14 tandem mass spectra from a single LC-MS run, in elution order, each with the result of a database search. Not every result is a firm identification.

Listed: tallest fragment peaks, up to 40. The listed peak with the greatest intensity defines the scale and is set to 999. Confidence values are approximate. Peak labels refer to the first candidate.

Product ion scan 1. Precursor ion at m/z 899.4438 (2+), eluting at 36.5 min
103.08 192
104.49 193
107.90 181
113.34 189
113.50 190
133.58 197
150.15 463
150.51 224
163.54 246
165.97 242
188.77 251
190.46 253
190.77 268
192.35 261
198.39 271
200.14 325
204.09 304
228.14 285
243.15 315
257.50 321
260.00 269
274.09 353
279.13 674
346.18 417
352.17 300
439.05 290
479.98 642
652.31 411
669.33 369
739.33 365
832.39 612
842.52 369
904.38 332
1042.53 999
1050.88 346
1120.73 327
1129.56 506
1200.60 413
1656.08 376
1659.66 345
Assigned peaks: 346.18 (y3) | 832.39 (y9) | 1042.53 (y11) | 1129.56 (y12) | 1200.60 (y13) | 228.14 (b2) | 669.33 (b6) | 652.31 (b6-NH3) | 739.33 (b7-NH3) | 200.14 (a2)
Possible peptides:
- NLNQQASPLN[Deamidated]SAGGVGNR (fair, 75%)

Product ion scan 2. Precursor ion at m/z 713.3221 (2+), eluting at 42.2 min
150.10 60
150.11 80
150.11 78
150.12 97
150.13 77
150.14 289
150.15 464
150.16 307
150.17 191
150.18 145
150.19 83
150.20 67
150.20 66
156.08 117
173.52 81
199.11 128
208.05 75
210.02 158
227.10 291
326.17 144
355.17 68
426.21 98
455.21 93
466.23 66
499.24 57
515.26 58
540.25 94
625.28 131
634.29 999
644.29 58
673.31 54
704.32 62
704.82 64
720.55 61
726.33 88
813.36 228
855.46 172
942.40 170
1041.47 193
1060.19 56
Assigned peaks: 156.08 (y1) | 355.17 (y3) | 426.21 (y4) | 540.25 (y5) | 726.33 (y6) | 813.36 (y7) | 942.40 (y8) | 1041.47 (y9) | 634.29 (y11++) | 625.28 (y11-H2O++) | 466.23 (b5-H2O) | 704.32 (precursor-H2O++) | 199.11 (int. TP) | 227.10 (int. PE) | 326.17 (int. PEV) | 455.21 (int. PEVE) | 704.82 (precursor-H2O++ isotope)
Possible peptides:
- GTPEVESWNAAQH (firm, 99%)
Error: -1.7 ppm | Bonds covered: 9 of 12 | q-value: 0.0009 | Organism: Equus caballus | Cleavage: one end was not made by the enzyme

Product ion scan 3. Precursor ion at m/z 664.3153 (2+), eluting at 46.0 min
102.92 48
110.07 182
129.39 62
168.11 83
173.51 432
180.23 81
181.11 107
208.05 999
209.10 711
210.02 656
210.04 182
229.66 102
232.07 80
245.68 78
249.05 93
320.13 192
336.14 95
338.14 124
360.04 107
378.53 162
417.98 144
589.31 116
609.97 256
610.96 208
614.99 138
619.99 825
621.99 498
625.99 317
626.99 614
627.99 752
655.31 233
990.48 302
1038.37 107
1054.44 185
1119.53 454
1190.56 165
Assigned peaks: 990.48 (y9) | 1119.53 (y10) | 1190.56 (y11) | 209.10 (b2) | 338.14 (b3) | 320.13 (b3-H2O) | 181.11 (a2) | 655.31 (precursor-H2O++) | 110.07 (imm(H))
Possible peptides:
- HAEGPC[Carbamidomethyl]LGMISR (good, 85%)
Error: -0.9 ppm | Bonds covered: 3 of 11 | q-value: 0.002 | Organism: Equus caballus | Cleavage: one end was not made by the enzyme

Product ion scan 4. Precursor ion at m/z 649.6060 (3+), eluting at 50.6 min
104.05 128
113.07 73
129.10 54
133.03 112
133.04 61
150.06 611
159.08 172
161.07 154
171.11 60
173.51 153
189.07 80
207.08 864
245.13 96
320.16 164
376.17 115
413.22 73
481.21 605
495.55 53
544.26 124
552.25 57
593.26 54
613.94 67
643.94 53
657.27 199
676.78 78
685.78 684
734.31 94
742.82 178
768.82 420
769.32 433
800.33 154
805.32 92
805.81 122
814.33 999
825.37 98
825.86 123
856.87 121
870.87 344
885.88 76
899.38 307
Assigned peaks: 150.06 (y1) | 207.08 (y2) | 320.16 (y3) | 657.27 (b11++) | 685.78 (b12++) | 734.31 (b13++) | 814.33 (b14++) | 870.87 (b15++) | 899.38 (b16++) | 189.07 (y2-H2O) | 676.78 (b12-H2O++) | 805.32 (b14-H2O++) | 805.81 (b14-NH3++) | 171.11 (int. LG) | 104.05 (imm(M)) | 133.04 (imm(C(cam)))
Possible peptides:
- KEDSC[Carbamidomethyl]QLDHAEGPC[Carbamidomethyl]LGM (good, 90%)
Error: -0.3 ppm | Bonds covered: 6 of 16 | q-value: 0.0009 | Organism: Equus caballus | Cleavage: one end was not made by the enzyme

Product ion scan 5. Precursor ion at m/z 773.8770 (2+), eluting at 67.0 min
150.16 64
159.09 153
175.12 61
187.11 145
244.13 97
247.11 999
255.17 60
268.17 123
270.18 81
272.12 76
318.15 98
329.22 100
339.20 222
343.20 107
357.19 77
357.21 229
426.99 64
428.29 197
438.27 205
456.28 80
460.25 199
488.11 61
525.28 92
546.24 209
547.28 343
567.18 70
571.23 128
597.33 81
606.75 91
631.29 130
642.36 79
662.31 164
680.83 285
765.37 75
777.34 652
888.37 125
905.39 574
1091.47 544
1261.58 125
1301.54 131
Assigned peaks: 175.12 (y1) | 460.25 (y4) | 547.28 (y5) | 662.31 (y6) | 777.34 (y7) | 905.39 (y8) | 1091.47 (y9) | 546.24 (y9++) | 1261.58 (y11) | 631.29 (y11++) | 680.83 (y12++) | 187.11 (b2) | 343.20 (b4) | 456.28 (b5) | 642.36 (b6) | 888.37 (y8-NH3) | 268.17 (b3-H2O) | 438.27 (b5-H2O) | 428.29 (a5) | 244.13 (int. SVG) | 270.18 (int. VGL) | 357.19 (int. GLW) | 357.21 (int. SVGL) | 159.09 (imm(W))
Possible peptides:
- VSVGLWQN[Deamidated]DSPTSR (firm, 99%)
Error: -1.9 ppm | Bonds covered: 10 of 13 | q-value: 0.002 | Organism: Equus caballus

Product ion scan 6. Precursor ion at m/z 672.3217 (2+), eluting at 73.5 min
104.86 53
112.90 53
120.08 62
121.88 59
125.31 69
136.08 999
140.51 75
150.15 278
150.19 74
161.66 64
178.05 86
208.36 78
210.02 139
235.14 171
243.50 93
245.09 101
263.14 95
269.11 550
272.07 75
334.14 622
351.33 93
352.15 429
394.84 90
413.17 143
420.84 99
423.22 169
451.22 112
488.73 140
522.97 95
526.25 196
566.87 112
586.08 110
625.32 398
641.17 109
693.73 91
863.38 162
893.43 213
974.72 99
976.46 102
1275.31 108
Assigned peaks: 269.11 (y2) | 893.43 (y8) | 352.15 (b3) | 451.22 (b4) | 863.38 (b8) | 976.46 (b9) | 334.14 (b3-H2O) | 423.22 (a4) | 235.14 (int. YV-CO) | 263.14 (int. YV) | 413.17 (int. PGEE) | 526.25 (int. PGEEI) | 625.32 (int. PGEEIV) | 136.08 (imm(Y))
Possible peptides:
- TSYVPGEEIVYS (good, 90%)
Error: -0.3 ppm | Bonds covered: 5 of 11 | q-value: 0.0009 | Organism: Equus caballus | Cleavage: one end was not made by the enzyme

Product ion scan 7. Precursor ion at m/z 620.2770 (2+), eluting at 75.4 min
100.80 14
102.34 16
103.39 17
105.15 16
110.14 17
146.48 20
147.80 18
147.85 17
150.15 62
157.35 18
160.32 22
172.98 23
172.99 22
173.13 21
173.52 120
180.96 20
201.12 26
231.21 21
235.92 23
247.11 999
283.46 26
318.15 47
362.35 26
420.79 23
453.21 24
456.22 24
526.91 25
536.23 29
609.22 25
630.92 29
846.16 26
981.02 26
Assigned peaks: 247.11 (y2) | 318.15 (y3) | 201.12 (b2) | 173.13 (a2)
Possible peptides:
- SLGC[Carbamidomethyl]ANFTAAPM (tentative, 40%)

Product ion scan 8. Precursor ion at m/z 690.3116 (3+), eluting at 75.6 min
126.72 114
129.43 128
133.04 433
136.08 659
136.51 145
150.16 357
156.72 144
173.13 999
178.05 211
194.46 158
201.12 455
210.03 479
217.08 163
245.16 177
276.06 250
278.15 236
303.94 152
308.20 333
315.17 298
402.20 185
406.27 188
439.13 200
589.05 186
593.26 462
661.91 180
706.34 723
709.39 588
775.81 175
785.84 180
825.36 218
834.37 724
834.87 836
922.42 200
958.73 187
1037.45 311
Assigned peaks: 278.15 (y2) | 593.26 (y5) | 706.34 (y6) | 922.42 (y8) | 1037.45 (y9) | 785.84 (y13++) | 834.37 (y14++) | 201.12 (b2) | 315.17 (b3) | 402.20 (b4) | 709.39 (b7) | 825.36 (y14-H2O++) | 173.13 (a2) | 217.08 (int. SE) | 276.06 (int. C[Carbamidomethyl]D) | 308.20 (int. PPL) | 439.13 (int. YC[Carbamidomethyl]D) | 133.04 (imm(C(cam))) | 136.08 (imm(Y)) | 834.87 (y14++ isotope)
Possible peptides:
- SINSPPLYC[Carbamidomethyl]DSEIDAEMK (firm, 99%)
Error: +0.0 ppm | Bonds covered: 10 of 17 | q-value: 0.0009 | Organism: Equus caballus | Cleavage: one end was not made by the enzyme

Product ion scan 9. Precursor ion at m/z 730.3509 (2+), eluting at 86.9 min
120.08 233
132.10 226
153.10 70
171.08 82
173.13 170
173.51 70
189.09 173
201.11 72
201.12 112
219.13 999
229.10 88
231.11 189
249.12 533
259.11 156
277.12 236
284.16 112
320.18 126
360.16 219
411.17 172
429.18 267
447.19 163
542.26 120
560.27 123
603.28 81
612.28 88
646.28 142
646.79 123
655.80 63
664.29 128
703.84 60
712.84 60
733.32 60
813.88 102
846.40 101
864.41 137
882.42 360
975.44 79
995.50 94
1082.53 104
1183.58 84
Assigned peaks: 132.10 (y1) | 219.13 (y2) | 320.18 (y3) | 882.42 (y8) | 995.50 (y9) | 1082.53 (y10) | 1183.58 (y11) | 277.12 (b2) | 201.12 (y2-H2O) | 864.41 (y8-H2O) | 259.11 (b2-H2O) | 360.16 (b3-H2O) | 447.19 (b4-H2O) | 560.27 (b5-H2O) | 975.44 (b9-H2O) | 612.28 (b11-H2O++) | 655.80 (b12-H2O++) | 249.12 (a2) | 171.08 (int. TS-H2O) | 189.09 (int. TS) | 120.08 (imm(F))
Possible peptides:
- EFTSLGKDDFTSL (firm, 99%)
Error: -0.4 ppm | Bonds covered: 7 of 12 | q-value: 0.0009 | Organism: Equus caballus | Cleavage: one end was not made by the enzyme

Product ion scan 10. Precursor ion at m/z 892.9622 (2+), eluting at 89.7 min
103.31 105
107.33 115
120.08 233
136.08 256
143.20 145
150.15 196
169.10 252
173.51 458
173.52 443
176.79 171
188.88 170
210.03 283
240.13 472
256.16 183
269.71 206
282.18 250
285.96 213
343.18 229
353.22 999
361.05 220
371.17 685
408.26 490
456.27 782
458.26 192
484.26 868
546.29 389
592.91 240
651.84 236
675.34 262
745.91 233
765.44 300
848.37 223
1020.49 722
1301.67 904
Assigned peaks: 1020.49 (y8) | 1301.67 (y11) | 371.17 (b4) | 484.26 (b5) | 765.44 (b8) | 343.18 (a4) | 456.27 (a5) | 240.13 (int. PAA) | 282.18 (int. ALP) | 353.22 (int. PAAL) | 136.08 (imm(Y))
Possible peptides:
- MPAALPAIPQPVC[Carbamidomethyl]TYR (tentative, 60%)

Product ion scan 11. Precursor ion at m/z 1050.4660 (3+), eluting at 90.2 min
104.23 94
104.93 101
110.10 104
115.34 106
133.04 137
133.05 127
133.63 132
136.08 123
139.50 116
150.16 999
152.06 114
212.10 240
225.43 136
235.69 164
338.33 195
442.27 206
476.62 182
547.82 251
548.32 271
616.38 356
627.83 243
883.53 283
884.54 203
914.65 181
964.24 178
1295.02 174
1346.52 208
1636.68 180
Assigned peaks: 616.38 (y6) | 883.53 (y9) | 442.27 (y9++) | 547.82 (y11++) | 627.83 (y12++) | 212.10 (b2) | 133.04 (imm(C(cam))) | 548.32 (y11++ isotope)
Possible peptides:
- PNGMWDGETAVC[Carbamidomethyl]DNGAGYC[Carbamidomethyl]PNPGISVGVVR (tentative, 60%)

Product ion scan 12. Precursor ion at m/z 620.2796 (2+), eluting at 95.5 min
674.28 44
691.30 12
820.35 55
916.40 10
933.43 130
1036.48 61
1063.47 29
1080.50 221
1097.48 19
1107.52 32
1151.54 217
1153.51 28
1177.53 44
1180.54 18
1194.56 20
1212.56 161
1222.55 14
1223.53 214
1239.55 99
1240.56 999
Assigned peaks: 1097.48 (y9) | 674.28 (b6) | 916.40 (b8) | 1063.47 (b9) | 1239.55 (precursor)
Possible peptides:
- AADETWELFAS (good, 90%)
Error: -0.7 ppm | Bonds covered: 4 of 10 | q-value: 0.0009 | Organism: Equus caballus | Cleavage: one end was not made by the enzyme

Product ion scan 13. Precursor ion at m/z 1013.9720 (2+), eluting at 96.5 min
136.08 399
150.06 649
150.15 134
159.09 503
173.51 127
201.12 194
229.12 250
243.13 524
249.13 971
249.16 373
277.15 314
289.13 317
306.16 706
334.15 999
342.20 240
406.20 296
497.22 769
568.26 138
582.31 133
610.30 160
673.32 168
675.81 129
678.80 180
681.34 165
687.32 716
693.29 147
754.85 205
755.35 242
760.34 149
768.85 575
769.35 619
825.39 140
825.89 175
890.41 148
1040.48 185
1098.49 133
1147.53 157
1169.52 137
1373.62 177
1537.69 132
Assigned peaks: 150.06 (y1) | 249.13 (y2) | 334.15 (b2) | 497.22 (b3) | 610.30 (b4) | 681.34 (b5) | 1147.53 (b10) | 1373.62 (b12) | 687.32 (b12++) | 768.85 (b13++) | 825.39 (b14++) | 678.80 (b12-NH3++) | 760.34 (b13-NH3++) | 306.16 (a2) | 582.31 (a4) | 201.12 (int. EV-CO) | 229.12 (int. EV) | 243.13 (int. LE) | 249.16 (int. YI-CO) | 277.15 (int. YI) | 342.20 (int. LEV) | 406.20 (int. EYL) | 136.08 (imm(Y)) | 159.09 (imm(W)) | 769.35 (b13++ isotope) | 825.89 (b14++ isotope)
Possible peptides:
- WFYIAGASHNPEYLEVM (firm, 99%)
Error: -0.0 ppm | Bonds covered: 10 of 16 | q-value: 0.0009 | Organism: Equus caballus | Cleavage: one end was not made by the enzyme

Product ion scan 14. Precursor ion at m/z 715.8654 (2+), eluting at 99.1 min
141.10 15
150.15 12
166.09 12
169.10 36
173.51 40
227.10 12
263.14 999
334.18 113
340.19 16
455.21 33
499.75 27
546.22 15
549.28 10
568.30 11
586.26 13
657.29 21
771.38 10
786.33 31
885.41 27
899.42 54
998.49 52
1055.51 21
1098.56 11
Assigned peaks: 166.09 (y1) | 263.14 (y2) | 334.18 (y3) | 340.19 (b3) | 568.30 (b5) | 899.42 (b8) | 998.49 (b9) | 141.10 (int. AP-CO) | 169.10 (int. AP) | 227.10 (int. PE) | 455.21 (int. PELD) | 586.26 (int. PELDM) | 657.29 (int. PELDMA)
Possible peptides:
- IPELDMAEVVAPF (firm, 99%)
Error: -0.0 ppm | Bonds covered: 7 of 12 | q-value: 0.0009 | Organism: Equus caballus | Cleavage: one end was not made by the enzyme

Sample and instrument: The biological material was derived from Equus caballus. The study compares the protein composition and the site-specific N-glycosylation of four commercial pregnant mare serum gonadotropin (equine chorionic gonadotropin) products by proteomics. Each product is one run, analysed for protein identification and glycopeptides. Sample conditions: material: pregnant mare serum gonadotropin product; product: company C. Enzyme: trypsin. Measured on Q Exactive.